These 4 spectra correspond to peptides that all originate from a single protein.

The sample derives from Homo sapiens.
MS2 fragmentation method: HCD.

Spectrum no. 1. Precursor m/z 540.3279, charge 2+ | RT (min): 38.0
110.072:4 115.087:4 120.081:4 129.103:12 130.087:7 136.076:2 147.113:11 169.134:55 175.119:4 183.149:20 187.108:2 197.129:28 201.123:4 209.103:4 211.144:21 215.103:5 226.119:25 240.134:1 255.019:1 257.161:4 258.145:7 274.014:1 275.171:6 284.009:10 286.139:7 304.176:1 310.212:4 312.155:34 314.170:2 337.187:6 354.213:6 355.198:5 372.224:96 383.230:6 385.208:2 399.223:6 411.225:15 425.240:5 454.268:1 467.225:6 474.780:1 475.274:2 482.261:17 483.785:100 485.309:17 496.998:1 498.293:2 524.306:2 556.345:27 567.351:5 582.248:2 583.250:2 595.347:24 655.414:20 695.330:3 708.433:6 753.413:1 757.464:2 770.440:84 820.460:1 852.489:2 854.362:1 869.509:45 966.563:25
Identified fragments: 147.113 is y1 +K; 275.171 is y2 +Q; 372.224 is y3 +P; 485.309 is y4 +L; 556.345 is y5 +A; 655.414 is y6 +V; 770.440 is y7 +D; 869.509 is y8 +V; 966.563 is y9 +P; 483.785 is y9²⁺; 211.144 is b2 +IP; 310.212 is b3 +V; 425.240 is b4 +D; 524.306 is b5 +V; 595.347 is b6 +A; 708.433 is b7 +L; 129.103 is y1-H2O; 130.087 is y1-NH3; 257.161 is y2-H2O; 258.145 is y2-NH3; 354.213 is y3-H2O; 355.198 is y3-NH3; 753.413 is y7-NH3; 852.489 is y8-NH3; 474.780 is y9-H2O²⁺; 475.274 is y9-NH3²⁺; 183.149 is a2; 567.351 is a6; 169.134 is internal-PV-CO; 187.108 is internal-VD-CO; 197.129 is internal-PV; 215.103 is internal-VD; 226.119 is internal-PQ; 286.139 is internal-DVA; 312.155 is internal-PVD; 314.170 is internal-VDV; 385.208 is internal-VDVA; 399.223 is internal-DVAL; 411.225 is internal-PVDV; 482.261 is internal-PVDVA
ID: IPVDVALPQK (99%)

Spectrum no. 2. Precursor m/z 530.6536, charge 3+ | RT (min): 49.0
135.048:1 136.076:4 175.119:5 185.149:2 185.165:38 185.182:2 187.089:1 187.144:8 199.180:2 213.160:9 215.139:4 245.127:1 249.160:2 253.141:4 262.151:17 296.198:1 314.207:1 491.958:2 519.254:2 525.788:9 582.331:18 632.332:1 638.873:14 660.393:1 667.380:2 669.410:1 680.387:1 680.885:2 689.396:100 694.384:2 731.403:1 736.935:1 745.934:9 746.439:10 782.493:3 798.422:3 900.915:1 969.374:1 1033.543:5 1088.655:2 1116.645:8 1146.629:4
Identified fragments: 175.119 is y1 +R; 262.151 is y2 +S; 519.254 is y4 +QE; 632.332 is y5 +I; 731.403 is y6 +V; 525.788 is y8²⁺ +YR; 582.331 is y9²⁺ +I; 638.873 is y10²⁺ +I; 689.396 is y11²⁺ +T; 745.934 is y12²⁺ +I; 213.160 is b2 +VI; 314.207 is b3 +T; 245.127 is y2-NH3; 1033.543 is y8-NH3; 1146.629 is y9-NH3; 680.387 is y11-H2O²⁺; 680.885 is y11-NH3²⁺; 736.935 is y12-H2O²⁺; 296.198 is b3-H2O; 185.165 is a2; 187.144 is internal-IT-CO; 215.139 is internal-IT; 136.076 is imm(Y); 746.439 is y12²⁺ 13C
ID: VITIIYRVIQESR (99%)

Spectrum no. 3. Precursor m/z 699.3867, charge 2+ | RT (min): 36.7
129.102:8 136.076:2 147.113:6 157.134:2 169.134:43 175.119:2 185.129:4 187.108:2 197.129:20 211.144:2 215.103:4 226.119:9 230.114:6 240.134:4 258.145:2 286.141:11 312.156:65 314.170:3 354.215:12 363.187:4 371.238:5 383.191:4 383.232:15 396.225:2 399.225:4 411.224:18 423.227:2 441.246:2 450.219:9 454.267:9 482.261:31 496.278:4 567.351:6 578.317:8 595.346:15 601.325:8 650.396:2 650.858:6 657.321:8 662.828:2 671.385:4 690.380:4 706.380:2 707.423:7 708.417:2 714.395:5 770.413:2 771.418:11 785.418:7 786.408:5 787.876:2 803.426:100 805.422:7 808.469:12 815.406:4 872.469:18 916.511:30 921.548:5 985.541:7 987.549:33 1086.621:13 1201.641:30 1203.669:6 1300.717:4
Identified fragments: 147.113 is y1 +K; 363.187 is y3 +SE; 450.219 is y4 +S; 578.317 is y5 +K; 706.380 is y6 +Q; 803.426 is y7 +P; 916.511 is y8 +L; 987.549 is y9 +A; 1086.621 is y10 +V; 1201.641 is y11 +D; 601.325 is y11²⁺; 1300.717 is y12 +V; 650.858 is y12²⁺; 197.129 is b2 +PV; 312.156 is b3 +D; 411.224 is b4 +V; 482.261 is b5 +A; 595.346 is b6 +L; 129.102 is y1-H2O; 258.145 is y2-H2O; 785.418 is y7-H2O; 169.134 is a2; 383.232 is a4; 454.267 is a5; 567.351 is a6; 690.380 is parent-H2O²⁺; 157.134 is internal-AL-CO; 185.129 is internal-AL; 187.108 is internal-VD-CO; 211.144 is internal-LP; 215.103 is internal-VD; 226.119 is internal-PQ; 286.141 is internal-DVA; 314.170 is internal-VDV; 354.215 is internal-PQK; 399.225 is internal-DVAL; 441.246 is internal-PQKS; 657.321 is internal-PQKSSE
ID: PVDVALPQKSSEK (99%)

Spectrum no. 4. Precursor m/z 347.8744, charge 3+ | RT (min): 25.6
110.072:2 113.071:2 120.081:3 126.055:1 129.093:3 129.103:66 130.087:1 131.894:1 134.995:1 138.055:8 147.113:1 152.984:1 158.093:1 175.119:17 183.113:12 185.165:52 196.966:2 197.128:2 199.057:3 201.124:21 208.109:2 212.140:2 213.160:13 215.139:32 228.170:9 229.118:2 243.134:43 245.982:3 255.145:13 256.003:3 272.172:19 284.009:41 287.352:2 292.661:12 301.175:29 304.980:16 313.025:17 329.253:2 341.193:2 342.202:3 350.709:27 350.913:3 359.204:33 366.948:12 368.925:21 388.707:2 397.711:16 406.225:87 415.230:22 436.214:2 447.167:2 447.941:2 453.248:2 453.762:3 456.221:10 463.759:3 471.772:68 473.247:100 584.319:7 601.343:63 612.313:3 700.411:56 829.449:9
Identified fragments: 175.119 is y1 +R; 272.172 is y2 +P; 359.204 is y3 +S; 473.247 is y4 +N; 601.343 is y5 +K; 301.175 is y5²⁺; 700.411 is y6 +V; 350.709 is y6²⁺; 829.449 is y7 +E; 415.230 is y7²⁺; 471.772 is y8²⁺ +L; 213.160 is b2 +VL; 342.202 is b3 +E; 158.093 is y1-NH3; 255.145 is y2-NH3; 341.193 is y3-H2O; 456.221 is y4-NH3; 584.319 is y5-NH3; 292.661 is y5-NH3²⁺; 406.225 is y7-H2O²⁺; 185.165 is a2; 201.124 is internal-EV-CO; 215.139 is internal-LE-CO; 228.170 is internal-VK; 229.118 is internal-EV; 243.134 is internal-LE
ID: VLEVKNSPR (99%)

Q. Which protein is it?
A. Testis-expressed protein 29 (TEX29, Q8N6K0).

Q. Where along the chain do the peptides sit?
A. VLEVKNSPR (4-12), VITIIYRVIQESR (74-86), IPVDVALPQK (91-100), PVDVALPQKSSEK (92-104).

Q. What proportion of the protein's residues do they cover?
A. 24% coverage, from 36 of 151 residues.